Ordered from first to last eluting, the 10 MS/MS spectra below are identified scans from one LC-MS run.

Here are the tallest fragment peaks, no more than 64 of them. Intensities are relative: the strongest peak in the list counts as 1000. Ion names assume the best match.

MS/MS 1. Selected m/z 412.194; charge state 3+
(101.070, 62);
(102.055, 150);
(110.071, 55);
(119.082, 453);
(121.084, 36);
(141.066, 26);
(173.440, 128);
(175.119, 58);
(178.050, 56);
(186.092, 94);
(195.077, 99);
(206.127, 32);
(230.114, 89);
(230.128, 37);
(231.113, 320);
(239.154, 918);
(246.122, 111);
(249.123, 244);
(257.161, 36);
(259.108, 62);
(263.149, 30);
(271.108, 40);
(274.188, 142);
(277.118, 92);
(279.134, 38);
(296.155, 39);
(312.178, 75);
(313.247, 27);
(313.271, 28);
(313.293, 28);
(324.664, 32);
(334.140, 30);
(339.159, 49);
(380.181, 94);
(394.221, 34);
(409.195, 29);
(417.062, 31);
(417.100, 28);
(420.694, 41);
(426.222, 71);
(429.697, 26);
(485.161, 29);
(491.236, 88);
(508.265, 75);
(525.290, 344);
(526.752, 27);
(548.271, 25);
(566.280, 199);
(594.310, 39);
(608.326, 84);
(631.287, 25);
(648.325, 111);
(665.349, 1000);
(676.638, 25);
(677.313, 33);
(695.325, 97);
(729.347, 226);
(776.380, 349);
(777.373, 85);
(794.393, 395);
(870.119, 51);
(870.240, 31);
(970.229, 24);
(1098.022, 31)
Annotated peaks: y_2 +RV 274.188; y_3^2 +H 206.127; y_4 +N 525.290; y_4^2 263.149; y_6 +GM[Oxidation] 729.347; y_7^2 +E 429.697; b_2 +TQ 230.114; y_2-NH3 257.161; y_3-NH3 394.221; y_4-NH3 508.265; y_5-CH4SO 608.326; y_6-CH4SO 665.349; y_7-CH4SO 794.393; y_7-H2O^2 420.694; Q immonium 101.070; E immonium 102.055; H immonium 110.071
Peptide candidates:
* TQFEGM[Oxidation]NHRV, confident
Elemental formula: C51H79N17O17S; Intensity explained: 38%; Measured neutral mass: 1233.560 Da; Residues whose order the peaks leave open: T1-Q2, G5-M6, R9-V10

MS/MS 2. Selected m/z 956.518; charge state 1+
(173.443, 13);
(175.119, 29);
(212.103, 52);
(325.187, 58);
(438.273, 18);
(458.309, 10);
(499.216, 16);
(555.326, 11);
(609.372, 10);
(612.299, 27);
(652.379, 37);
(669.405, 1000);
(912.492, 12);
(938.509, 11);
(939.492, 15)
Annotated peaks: y_1 +R 175.119; y_4 +ILG 458.309; y_6 +PN 669.405; b_5 499.216; b_6 +I 612.299; y_5-NH3 555.326; y_6-NH3 652.379; prec-H2O 938.509; prec-NH3 939.492; int. PN 212.103; int. PNI 325.187; int. PNIL 438.273
Peptide candidates:
* ATDPNILGR, confident
Elemental formula: C40H69N13O14; Intensity explained: 97%; Measured neutral mass: 955.511 Da; Residues whose order the peaks leave open: A1-D3, P4-N5, L7-G8

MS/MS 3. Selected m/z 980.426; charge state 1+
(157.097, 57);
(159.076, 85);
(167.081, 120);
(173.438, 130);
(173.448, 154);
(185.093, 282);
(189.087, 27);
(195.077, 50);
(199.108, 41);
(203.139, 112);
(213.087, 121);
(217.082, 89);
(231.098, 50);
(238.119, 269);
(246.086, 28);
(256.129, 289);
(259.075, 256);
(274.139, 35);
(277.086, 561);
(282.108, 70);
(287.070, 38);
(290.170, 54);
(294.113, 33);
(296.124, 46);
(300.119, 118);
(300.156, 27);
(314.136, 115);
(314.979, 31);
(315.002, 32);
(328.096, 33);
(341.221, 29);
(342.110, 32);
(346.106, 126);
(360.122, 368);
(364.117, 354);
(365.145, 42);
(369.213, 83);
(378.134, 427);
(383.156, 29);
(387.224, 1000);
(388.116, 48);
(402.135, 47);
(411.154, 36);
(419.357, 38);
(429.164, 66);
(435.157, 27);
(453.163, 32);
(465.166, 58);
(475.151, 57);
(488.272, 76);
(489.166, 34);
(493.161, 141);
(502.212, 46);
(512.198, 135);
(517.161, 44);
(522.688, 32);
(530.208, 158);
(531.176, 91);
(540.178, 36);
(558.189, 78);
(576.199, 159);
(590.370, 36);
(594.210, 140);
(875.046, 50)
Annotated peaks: y_2 +AI 203.139; y_3 +S 290.170; y_4 +P 387.224; y_5 +T 488.272; b_2 +SE 217.082; b_3 +M[Oxidation] 364.117; b_4 +E 493.161; b_5 +T 594.210; y_4-H2O 369.213; b_3-CH4SO 300.119; b_4-CH4SO 429.164; b_4-H2O 475.151; b_5-CH4SO 530.208; b_5-H2O 576.199; a_2 189.087; a_4 465.166; int. PSA-H2O 238.119; int. PSA 256.129; int. M[Oxidation]ET-H2O 360.122; int. M[Oxidation]ET 378.134
Peptide candidates:
* SEM[Oxidation]ETPSAI, confident
Elemental formula: C39H65N9O18S; Intensity explained: 54%; Measured neutral mass: 979.419 Da; Residues whose order the peaks leave open: S1-E2, A8-I9

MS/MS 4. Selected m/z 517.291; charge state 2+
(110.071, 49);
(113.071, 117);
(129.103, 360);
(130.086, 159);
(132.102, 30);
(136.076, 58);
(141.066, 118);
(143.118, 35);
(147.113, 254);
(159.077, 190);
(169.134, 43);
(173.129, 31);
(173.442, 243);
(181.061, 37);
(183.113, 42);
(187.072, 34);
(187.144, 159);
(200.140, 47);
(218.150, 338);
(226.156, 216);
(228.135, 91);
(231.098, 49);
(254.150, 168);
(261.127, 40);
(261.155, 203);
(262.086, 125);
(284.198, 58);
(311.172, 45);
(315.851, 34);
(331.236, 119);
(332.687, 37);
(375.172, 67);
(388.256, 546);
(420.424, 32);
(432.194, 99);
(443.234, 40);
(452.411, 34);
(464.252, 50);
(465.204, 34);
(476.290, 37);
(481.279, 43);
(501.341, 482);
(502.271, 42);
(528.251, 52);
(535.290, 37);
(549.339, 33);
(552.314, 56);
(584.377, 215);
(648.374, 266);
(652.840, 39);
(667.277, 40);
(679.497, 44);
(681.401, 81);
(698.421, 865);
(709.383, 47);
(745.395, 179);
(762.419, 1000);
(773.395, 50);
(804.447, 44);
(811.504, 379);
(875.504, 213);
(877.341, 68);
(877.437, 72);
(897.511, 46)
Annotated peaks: y_1 +K 147.113; y_2 +A 218.150; y_3 +L 331.236; y_4 +G 388.256; y_5 +L 501.341; y_6 +M[Oxidation] 648.374; y_7 +N 762.419; y_8 +L 875.504; b_2 +GT 159.077; y_1-H2O 129.103; y_1-NH3 130.086; y_2-H2O 200.140; y_6-CH4SO 584.377; y_7-CH4SO 698.421; y_7-NH3 745.395; y_8-CH4SO 811.504; b_2-H2O 141.066; b_3-H2O 254.150; int. LN 228.135; int. M[Oxidation]L 261.127; int. NM[Oxidation] 262.086; int. LGL 284.198; int. LNM[Oxidation] 375.172; int. NM[Oxidation]LG 432.194
Peptide candidates:
* GTLNM[Oxidation]LGLAK, confident
Elemental formula: C44H80N12O14S; Intensity explained: 72%; Measured neutral mass: 1032.567 Da; Residues whose order the peaks leave open: G1-T2

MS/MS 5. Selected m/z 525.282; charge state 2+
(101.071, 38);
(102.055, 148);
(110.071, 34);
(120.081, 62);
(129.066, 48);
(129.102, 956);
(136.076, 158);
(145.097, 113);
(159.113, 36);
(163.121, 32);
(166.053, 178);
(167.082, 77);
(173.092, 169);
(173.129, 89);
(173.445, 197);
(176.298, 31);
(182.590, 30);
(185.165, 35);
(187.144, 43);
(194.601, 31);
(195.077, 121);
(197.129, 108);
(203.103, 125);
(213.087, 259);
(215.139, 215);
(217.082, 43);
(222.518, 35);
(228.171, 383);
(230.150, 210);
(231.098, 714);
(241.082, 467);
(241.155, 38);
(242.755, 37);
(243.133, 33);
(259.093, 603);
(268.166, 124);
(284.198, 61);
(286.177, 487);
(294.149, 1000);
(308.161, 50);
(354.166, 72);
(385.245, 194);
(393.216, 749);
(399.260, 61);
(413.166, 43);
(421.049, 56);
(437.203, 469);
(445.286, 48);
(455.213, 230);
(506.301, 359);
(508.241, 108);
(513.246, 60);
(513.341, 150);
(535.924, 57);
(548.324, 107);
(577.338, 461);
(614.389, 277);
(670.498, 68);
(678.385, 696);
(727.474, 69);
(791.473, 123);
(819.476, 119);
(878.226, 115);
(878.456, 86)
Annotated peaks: y_1 +M[Oxidation] 166.053; y_2 +K 294.149; y_3 +V 393.216; y_4 +I 506.301; y_5 +A 577.338; y_6 +T 678.385; y_7 +I 791.473; b_2 +EE 259.093; y_2-CH4SO 230.150; y_5-CH4SO 513.341; y_6-CH4SO 614.389; y_7-CH4SO 727.474; b_2-H2O 241.082; b_3-H2O 354.166; b_4-H2O 455.213; a_1 102.055; a_2 231.098; int. TA-CO 145.097; int. TA 173.092; int. IT-CO 187.144; int. IT-H2O 197.129; int. IT 215.139; int. VK 228.171; int. EI 243.133; int. ITA-H2O 268.166; int. AIV 284.198; int. ITA 286.177; int. TAIV 385.245; int. ITAI 399.260
Peptide candidates:
* EEITAIVKM[Oxidation], confident
Elemental formula: C45H80N10O16S; Intensity explained: 69%; Measured neutral mass: 1048.549 Da; Residues whose order the peaks leave open: none

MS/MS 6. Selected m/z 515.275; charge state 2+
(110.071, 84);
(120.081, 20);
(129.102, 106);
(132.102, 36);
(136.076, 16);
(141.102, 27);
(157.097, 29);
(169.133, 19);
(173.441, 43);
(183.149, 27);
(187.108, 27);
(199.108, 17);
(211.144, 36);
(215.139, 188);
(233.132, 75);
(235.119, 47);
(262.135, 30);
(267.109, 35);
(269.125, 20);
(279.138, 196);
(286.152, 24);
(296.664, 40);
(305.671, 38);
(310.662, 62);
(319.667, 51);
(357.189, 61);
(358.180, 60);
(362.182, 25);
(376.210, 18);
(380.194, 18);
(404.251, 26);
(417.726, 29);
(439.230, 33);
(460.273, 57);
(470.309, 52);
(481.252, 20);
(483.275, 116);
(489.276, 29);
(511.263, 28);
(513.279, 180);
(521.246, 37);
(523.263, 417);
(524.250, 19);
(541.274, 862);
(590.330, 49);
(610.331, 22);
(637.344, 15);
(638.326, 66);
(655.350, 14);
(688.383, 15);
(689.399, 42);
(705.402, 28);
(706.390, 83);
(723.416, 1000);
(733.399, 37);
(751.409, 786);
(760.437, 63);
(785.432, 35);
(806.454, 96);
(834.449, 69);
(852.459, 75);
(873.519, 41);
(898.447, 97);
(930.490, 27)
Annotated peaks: y_1 +I 132.102; y_2 +M[Oxidation] 279.138; y_4 +PL 489.276; b_2 +RE 286.152; b_3 +A 357.189; b_5 +PS 541.274; b_6 +P 638.326; b_6^2 319.667; b_7 +L 751.409; b_7^2 376.210; b_8 +M[Oxidation] 898.447; y_2-CH4SO 215.139; y_6-H2O 655.350; b_2-NH3 269.125; b_5-H2O 523.263; b_5-NH3 524.250; b_5-H2O^2 262.135; b_6-H2O^2 310.662; b_7-H2O 733.399; b_8-CH4SO 834.449; a_5 513.279; a_6 610.331; a_7 723.416; prec-CH4SO^2 483.275; int. PL-CO 183.149; int. PL 211.144; int. PLM[Oxidation] 358.180
Peptide candidates:
* REAPSPLM[Oxidation]I, confident
Elemental formula: C44H76N12O14S; Intensity explained: 75%; Measured neutral mass: 1028.535 Da; Residues whose order the peaks leave open: R1-E2, P4-S5
Further peaks fit a co-eluting peptide: GVLAWVKEK (2+), giving b_2 157.097; y_3 404.251; y_5 689.399; y_6 760.437; y_7 873.519

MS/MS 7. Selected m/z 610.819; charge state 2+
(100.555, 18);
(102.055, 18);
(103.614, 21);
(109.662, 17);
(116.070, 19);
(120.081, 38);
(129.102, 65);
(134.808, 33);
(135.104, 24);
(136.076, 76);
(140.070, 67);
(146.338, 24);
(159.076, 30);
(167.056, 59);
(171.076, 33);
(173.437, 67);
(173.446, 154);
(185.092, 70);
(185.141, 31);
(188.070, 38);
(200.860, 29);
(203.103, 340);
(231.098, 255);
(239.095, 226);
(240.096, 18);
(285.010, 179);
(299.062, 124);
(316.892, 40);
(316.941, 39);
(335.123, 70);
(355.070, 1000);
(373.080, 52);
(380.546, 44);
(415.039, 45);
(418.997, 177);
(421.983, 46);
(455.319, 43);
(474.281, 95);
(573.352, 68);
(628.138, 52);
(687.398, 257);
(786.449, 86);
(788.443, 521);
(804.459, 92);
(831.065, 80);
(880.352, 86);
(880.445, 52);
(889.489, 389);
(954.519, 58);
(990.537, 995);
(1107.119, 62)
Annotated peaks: y_3 +LRW 474.281; y_4 +V 573.352; y_5 +N 687.398; y_6 +T 788.443; y_7 +T 889.489; y_8 +T 990.537; b_2 +TE 231.098; a_2 203.103; E immonium 102.055
Peptide candidates:
* TETTTNVLRW, confident
Elemental formula: C53H85N15O18; Intensity explained: 45%; Measured neutral mass: 1219.623 Da; Residues whose order the peaks leave open: T1-E2, L8-W10

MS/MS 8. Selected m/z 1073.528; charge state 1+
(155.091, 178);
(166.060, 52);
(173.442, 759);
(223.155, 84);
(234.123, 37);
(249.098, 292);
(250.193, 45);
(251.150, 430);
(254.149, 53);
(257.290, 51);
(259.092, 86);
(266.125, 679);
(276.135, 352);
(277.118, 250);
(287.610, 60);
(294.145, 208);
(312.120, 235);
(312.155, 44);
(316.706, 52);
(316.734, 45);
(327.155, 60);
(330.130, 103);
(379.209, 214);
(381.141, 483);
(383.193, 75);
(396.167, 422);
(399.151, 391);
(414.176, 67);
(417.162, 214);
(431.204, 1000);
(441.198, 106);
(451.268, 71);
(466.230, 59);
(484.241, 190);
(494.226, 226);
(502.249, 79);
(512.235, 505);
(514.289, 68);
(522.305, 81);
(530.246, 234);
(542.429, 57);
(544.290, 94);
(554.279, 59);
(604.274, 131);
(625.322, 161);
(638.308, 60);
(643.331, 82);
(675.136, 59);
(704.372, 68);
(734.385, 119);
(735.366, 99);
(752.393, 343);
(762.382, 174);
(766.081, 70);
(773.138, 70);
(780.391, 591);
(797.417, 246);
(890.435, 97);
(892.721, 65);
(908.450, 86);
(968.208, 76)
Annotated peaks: y_2 +QF 294.145; y_3 +H 431.204; y_4 +L 544.290; b_2 +EE 259.092; b_3 +A 330.130; b_4 +S 417.162; b_5 +L 530.246; b_6 +L 643.331; b_7 +H 780.391; b_8 +Q 908.450; y_2-H2O 276.135; b_4-H2O 399.151; b_5-H2O 512.235; b_6-H2O 625.322; b_7-H2O 762.382; b_8-H2O 890.435; a_5 502.249; a_7 752.393; int. LHQ 379.209; int. SLLH 451.268
Peptide candidates:
* EEASLLHQF, confident
Elemental formula: C48H72N12O16; Intensity explained: 44%; Measured neutral mass: 1072.521 Da; Residues whose order the peaks leave open: none

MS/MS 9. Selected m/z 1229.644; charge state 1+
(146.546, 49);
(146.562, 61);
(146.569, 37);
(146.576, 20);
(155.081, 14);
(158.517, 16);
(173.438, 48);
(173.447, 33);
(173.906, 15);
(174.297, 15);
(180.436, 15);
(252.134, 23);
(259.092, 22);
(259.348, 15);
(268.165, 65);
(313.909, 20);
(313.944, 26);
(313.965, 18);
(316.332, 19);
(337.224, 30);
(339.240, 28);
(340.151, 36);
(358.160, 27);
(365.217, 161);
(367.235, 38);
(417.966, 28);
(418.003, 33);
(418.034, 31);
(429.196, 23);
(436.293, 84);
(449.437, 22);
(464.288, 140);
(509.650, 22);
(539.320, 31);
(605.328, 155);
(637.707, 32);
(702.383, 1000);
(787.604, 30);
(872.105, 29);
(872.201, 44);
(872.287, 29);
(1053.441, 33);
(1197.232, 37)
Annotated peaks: y_6 605.328; y_7 +P 702.383; b_2 +EE 259.092; b_3 +V 358.160; b_4 +A 429.196; int. PG 155.081; int. PPG 252.134; int. AVP 268.165; int. AVPP 365.217; int. VAVP 367.235; int. PPGLV 464.288
Peptide candidates:
* EEVAVPPGLVGY, fairly confident
Elemental formula: C57H88N12O18; Intensity explained: 63%; Measured neutral mass: 1228.637 Da; Residues whose order the peaks leave open: P7-Y12

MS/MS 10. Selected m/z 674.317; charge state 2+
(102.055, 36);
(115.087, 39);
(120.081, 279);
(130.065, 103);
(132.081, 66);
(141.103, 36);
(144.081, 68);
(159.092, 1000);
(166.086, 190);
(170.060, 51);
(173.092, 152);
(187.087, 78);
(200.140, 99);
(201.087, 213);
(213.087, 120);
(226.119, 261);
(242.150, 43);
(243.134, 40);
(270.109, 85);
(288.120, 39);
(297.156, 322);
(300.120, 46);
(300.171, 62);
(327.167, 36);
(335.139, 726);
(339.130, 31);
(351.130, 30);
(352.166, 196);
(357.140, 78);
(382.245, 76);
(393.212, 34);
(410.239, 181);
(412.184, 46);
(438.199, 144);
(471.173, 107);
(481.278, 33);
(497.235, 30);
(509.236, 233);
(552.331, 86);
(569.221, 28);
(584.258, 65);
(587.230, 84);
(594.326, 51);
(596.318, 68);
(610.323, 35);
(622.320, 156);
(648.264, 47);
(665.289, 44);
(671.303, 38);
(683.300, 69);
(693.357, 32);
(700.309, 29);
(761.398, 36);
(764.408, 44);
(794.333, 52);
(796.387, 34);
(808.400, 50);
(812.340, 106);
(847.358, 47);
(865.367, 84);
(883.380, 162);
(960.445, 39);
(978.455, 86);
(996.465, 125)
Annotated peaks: y_1 +F 166.086; y_2 +W 352.166; y_6 761.398; b_2 +AE 201.087; b_3 +S 288.120; b_6 +SPD 587.230; b_8 +PQ 812.340; b_9 +A 883.380; b_10 +L 996.465; b_3-H2O 270.109; b_4-H2O 357.140; b_6-H2O 569.221; b_8-H2O 794.333; b_9-H2O 865.367; b_10-H2O 978.455; a_2 173.092; int. PD 213.087; int. PQ 226.119; int. PQA 297.156; int. SPD 300.120; int. LW 300.171; int. PQAL 410.239; int. DPQA 412.184; int. PDPQ 438.199; int. PDPQA 509.236; int. PQALW 596.318; int. PDPQAL 622.320; E immonium 102.055; F immonium 120.081; W immonium 159.092
Peptide candidates:
* AESSPDPQALWF, confident
Elemental formula: C62H86N14O20; Intensity explained: 66%; Measured neutral mass: 1346.619 Da; Residues whose order the peaks leave open: A1-E2, S4-D6, P7-Q8

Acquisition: The sample analysed here came from Homo sapiens. The spectra come from peptides that were not subjected to protease digestion. The spectra were recorded on Orbitrap Fusion.